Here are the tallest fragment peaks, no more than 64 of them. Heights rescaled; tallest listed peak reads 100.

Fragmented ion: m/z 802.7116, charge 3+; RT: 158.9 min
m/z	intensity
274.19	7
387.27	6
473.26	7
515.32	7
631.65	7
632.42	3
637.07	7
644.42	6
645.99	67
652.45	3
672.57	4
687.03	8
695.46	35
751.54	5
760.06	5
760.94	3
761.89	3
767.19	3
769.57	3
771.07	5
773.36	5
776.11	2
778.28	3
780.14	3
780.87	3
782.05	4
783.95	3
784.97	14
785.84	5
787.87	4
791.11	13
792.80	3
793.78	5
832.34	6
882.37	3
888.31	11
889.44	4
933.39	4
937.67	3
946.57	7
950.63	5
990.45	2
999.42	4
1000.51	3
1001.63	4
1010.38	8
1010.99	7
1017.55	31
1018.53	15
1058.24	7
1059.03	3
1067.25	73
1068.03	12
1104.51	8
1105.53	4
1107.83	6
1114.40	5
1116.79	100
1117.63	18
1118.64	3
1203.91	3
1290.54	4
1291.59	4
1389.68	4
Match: [TMT6plex]-TEQDETGNWVEDEEQIVR
Estimated confidence: confident, 99%
Calculated mass: 2405.1186 Da
Mass error: -2.3 ppm
Intensity explained: 66%
Bond coverage: 13 of 17
Protein match: Dihydropyrimidine dehydrogenase [NADP(+)] (Dpyd, O89000)
Protein positions: 411-428
Measured neutral mass: 2405.113 Da
Stretches of unproven order: T1-E5
Fragment annotation: 274.19 y2, 387.27 y3, 515.32 y4, 644.42 y5, 645.99 b9 2+, 695.46 b10 2+, 773.36 y6, 787.87 y13 2+, 832.34 b5, 888.31 y7, 889.44 y7 M+1, 933.39 b6, 946.57 b14 2+, 990.45 b7, 1017.55 y8, 1018.53 y8 M+1, 1067.25 b16 2+, 1104.51 b8, 1105.53 b8 M+1, 1116.79 b17 2+, 1290.54 b9, 1291.59 b9 M+1, 1389.68 b10

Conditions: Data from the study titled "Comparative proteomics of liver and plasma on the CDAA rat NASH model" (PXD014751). The sample originates from Rattus norvegicus. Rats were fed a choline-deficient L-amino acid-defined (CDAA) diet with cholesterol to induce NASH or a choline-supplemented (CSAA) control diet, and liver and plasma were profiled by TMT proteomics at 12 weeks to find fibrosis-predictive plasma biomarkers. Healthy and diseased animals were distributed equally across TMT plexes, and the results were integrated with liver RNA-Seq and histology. Sample conditions: strain: Han Wistar (RjHan:WI); time: 12 weeks on diet; diet: CDAA and CSAA animals mixed in one TMT plex. Digestion: trypsin. Instrument used: Orbitrap Fusion Lumos. Fragmentation used: CID. Fragment m/z values are accurate only to about 0.5.